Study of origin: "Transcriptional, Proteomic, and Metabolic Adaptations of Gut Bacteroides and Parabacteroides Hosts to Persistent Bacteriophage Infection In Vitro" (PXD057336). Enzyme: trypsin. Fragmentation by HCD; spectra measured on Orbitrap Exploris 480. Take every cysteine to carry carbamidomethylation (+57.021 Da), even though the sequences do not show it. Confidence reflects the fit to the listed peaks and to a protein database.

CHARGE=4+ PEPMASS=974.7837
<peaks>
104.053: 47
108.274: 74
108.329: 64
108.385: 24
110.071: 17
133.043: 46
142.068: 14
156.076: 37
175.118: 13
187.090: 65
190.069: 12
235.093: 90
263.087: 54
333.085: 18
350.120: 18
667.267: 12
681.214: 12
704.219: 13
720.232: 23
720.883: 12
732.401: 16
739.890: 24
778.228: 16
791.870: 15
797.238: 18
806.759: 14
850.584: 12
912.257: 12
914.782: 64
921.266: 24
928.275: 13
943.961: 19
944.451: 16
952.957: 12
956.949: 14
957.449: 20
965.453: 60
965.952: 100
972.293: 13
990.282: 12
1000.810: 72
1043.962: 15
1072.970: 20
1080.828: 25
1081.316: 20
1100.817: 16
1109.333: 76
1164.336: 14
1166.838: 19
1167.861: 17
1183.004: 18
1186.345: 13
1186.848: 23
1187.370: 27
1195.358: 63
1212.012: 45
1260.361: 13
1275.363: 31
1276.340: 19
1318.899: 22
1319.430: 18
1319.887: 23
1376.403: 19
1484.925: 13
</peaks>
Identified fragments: immonium M at 104.053 | immonium H at 110.071 | immonium C(cam) at 133.043 | y_1 at 156.076 | a_2 at 235.093 | b_2 at 263.087 | internal-GCD at 333.085 | b_3 at 350.120 | b_7 at 681.214 | y_6 at 704.219 | y_12^2 at 720.232 | y_19^3 at 720.883 | y_20^3 at 739.890 | y_21^3 at 778.228 | y_22^3 at 797.238 | y_23^3 at 850.584 | y_16^2 at 914.782 | y_8 at 921.266 | b_9 at 928.275 | y_17^2 at 972.293 | y_27^3 at 990.282 | y_18^2 at 1000.810 | y_19^2 at 1080.828 | y_20-NH3^2 at 1100.817 | y_20^2 at 1109.333 | y_21^2 at 1166.838 | y_33^3 at 1183.004 | y_22-H2O^2 at 1186.345 | y_22-NH3^2 at 1186.848 | y_10 at 1187.370 | y_22^2 at 1195.358 | y_34^3 at 1212.012 | b_12 at 1260.361 | y_23^2 at 1275.363 | y_24^2 at 1318.899 | y_25^2 at 1376.403 | y_27^2 at 1484.925
Rank 1: MMSGGGCSCGCDSCGDGCGDGCGDHDHEGCGCGCNH
Assignment confidence: 99%
Other contenders: none
Mods: only the fixed ones
Molecular formula: C135H202N52O62S11
Error: -3.2 ppm
Bonds covered: 19 of 35
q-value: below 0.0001
Protein match: Peptidyl-prolyl cis-trans isomerase (DWX27_18920, A0A412P214)
Residues: 162-197
Observed mass: 3895.106 Da
Residues whose order the peaks leave open: G4-C7, S8-C9, G10-C11, G21-D24, H25-D26, H27-E28, G29-C30, G31-N35